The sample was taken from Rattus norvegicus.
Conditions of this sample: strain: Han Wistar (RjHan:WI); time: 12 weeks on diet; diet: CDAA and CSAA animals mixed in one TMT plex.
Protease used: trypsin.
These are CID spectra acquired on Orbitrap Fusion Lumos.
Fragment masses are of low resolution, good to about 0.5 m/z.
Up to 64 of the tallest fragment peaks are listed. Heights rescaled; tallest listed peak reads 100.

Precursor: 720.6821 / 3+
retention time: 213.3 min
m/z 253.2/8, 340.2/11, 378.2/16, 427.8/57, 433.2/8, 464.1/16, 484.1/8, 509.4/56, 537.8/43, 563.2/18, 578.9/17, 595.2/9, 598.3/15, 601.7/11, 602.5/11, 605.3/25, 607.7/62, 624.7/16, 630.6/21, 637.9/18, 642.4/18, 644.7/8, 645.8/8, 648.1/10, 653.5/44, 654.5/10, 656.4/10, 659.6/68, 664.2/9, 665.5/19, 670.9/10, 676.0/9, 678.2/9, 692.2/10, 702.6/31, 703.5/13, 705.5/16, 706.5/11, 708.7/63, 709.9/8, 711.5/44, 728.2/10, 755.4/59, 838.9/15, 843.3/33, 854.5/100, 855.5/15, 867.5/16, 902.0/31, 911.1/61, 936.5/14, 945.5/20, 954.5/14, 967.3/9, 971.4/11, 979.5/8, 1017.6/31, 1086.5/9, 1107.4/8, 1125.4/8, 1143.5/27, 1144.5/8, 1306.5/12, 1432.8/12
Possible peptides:
1. [TMT6plex]-TPTLIVYGDQDPM[Oxidation]GSSSF (confidence 98%)
PTMs: a TMT 6/10/11-plex tag on the N-terminus and oxidation on M13; Chemical formula: C92[13C]4H147N20[15N]O33S; Monoisotopic mass: 2159.0295 Da; Bonds covered: 12 of 17; Specificity: one end was not made by the enzyme
Peak labels: 854.5 b6, 659.6 b10²⁺, 911.1 b15²⁺, 755.4 b5, 427.8 b6²⁺, 509.4 b7²⁺, 537.8 b8²⁺, 843.3 y8, 902.0 b15-H2O²⁺, 1017.6 b7, 1143.5 y11, 945.5 b16-H2O²⁺, 642.4 b4, 867.5 b14²⁺, 855.5 b6+i, 838.9 b13²⁺, 954.5 b16²⁺, 1432.8 b11, 1306.5 y12, 340.2 y3, 971.4 y9, 728.2 y7, 1086.5 y10, 595.2 b9²⁺, 1144.5 y11+i, 253.2 y2, 1125.4 y11-H2O, 484.1 y5